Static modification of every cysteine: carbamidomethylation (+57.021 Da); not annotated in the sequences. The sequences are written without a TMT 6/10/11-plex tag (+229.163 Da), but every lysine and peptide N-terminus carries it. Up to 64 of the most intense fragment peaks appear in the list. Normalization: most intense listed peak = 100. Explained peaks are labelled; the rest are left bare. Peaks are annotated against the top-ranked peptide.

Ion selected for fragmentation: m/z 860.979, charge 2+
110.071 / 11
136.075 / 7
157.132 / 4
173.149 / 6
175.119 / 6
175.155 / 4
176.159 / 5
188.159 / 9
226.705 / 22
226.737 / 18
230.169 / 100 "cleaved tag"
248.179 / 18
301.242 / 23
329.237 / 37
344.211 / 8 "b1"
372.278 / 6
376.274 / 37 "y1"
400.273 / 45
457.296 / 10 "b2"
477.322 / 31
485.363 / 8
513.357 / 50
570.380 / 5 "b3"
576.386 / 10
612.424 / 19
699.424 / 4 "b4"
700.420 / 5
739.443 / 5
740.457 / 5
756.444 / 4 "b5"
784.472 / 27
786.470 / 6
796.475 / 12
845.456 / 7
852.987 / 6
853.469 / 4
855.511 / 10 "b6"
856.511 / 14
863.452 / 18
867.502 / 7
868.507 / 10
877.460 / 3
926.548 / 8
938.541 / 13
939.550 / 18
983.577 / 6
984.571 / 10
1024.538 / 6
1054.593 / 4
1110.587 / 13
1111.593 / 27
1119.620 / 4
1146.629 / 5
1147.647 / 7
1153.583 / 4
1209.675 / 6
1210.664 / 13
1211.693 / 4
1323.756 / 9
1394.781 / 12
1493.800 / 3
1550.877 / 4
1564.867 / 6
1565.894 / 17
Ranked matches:
1. NLLEGVEMTEK: highly likely
Chemical formula: C69[13C]8H131N15[15N]2O24S
Monoisotopic mass: 1719.9483 Da
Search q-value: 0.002
Probable second peptide in the scan: VALVGDAAGYVTK (2+, m/z 861.51): b2 400.273, y2 477.322, b3 513.357, y3 576.386, b4 612.424, y4 739.443, b6 784.472, y5 796.475, y6 867.502, b8 926.548, y7 938.541, b9 983.577, y9 1110.587, b10 1146.629, y10 1209.675

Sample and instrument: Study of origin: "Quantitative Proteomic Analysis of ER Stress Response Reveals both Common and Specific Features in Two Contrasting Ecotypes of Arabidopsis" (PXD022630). The sample comes from Arabidopsis thaliana. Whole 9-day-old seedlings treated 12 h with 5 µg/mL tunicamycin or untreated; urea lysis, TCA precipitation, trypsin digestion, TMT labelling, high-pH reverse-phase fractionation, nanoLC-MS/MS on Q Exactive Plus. Sample details: material: whole seedlings. The protein sample was treated with trypsin for digestion. Fragmented using HCD.